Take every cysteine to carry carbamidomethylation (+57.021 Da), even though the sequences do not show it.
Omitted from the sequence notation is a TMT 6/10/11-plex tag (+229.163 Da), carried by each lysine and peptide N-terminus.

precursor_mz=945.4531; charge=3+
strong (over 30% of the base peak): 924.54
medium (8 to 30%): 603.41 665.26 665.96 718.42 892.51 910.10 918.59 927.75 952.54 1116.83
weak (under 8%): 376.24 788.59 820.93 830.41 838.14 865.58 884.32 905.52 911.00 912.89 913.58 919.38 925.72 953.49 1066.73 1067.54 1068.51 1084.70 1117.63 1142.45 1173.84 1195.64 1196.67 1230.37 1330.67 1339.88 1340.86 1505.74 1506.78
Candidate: ERWEQGQADYM[+15.9949]GADSFDNIK 0.99
Modified residues: oxidation on M11 | Calculated mass: 2833.3383 Da | Matched intensity: 32% | Cleavages seen: 10 of 19 | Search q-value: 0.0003 | Order not fixed by the main ion series: E1-E4, Q5-G6, Q7-D9, Y10-M11, G12-A13, N18-I19
Annotated peaks:
mz,ion
376.24,y1+
603.41,y3+
718.42,y4+
865.58,y5+
952.54,y6+
1195.64,y9+
1505.74,y11+
910.10,y14++
830.41,b4+
665.26,b9++
884.32,b13++
1116.83,b17++
953.49,y6+ isotope
1506.78,y11+ isotope

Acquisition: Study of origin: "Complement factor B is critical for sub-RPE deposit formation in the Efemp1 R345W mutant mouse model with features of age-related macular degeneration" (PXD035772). Species: Mus musculus. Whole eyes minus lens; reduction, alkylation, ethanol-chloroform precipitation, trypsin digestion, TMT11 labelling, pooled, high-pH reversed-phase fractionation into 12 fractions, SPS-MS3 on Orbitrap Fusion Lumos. Digest: trypsin. Fragmentation was carried out by CID, with Orbitrap Fusion Lumos as the instrument. Fragments were measured at unit resolution, so match them within 0.5 m/z.